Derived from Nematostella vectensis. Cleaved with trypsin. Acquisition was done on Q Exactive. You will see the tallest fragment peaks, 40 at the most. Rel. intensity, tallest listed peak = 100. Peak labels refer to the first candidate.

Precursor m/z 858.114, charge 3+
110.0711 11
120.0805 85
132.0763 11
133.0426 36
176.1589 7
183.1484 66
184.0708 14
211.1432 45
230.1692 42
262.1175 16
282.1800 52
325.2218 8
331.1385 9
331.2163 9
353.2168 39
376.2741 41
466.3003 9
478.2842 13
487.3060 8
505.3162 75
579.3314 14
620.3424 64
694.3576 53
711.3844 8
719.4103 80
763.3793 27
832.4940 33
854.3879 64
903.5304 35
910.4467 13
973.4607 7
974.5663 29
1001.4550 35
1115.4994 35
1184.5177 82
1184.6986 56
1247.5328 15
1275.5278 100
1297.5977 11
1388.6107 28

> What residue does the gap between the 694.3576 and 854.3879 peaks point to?
It works out to 160.0303, which fits cysteine (C) with carbamidomethylation (residue mass 160.0306).

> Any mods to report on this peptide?
Yes, record a TMT 6/10/11-plex tag on the N-terminus, carbamidomethylation on C5, carbamidomethylation on C8 and a TMT 6/10/11-plex tag on K18.

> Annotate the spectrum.
376.2741 = y1 +K(+229.16), 505.3162 = y2 +E, 620.3424 = y3 +D, 1184.6986 = y9, 331.2163 = b1 +(+229.16)-T, 478.2842 = b2 +F, 579.3314 = b3 +T, 694.3576 = b4 +D, 854.3879 = b5 +C(+57.02), 1001.4550 = b6 +F, 1115.4994 = b7 +N, 1275.5278 = b8 +C(+57.02), 1388.6107 = b9 +L, 487.3060 = y2-H2O, 973.4607 = a6, 1247.5328 = a8, 183.1484 = internal LP-CO, 211.1432 = internal LP, 262.1175 = internal FN, 120.0805 = immonium F, 133.0426 = immonium C(cam), 230.1692 = cleaved tag

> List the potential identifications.
(+229.16)-TFTDC(+57.02)FNC(+57.02)LPVAAILDEK(+229.16) (prob. 0.99)

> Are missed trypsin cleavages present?
Missed cleavages: none.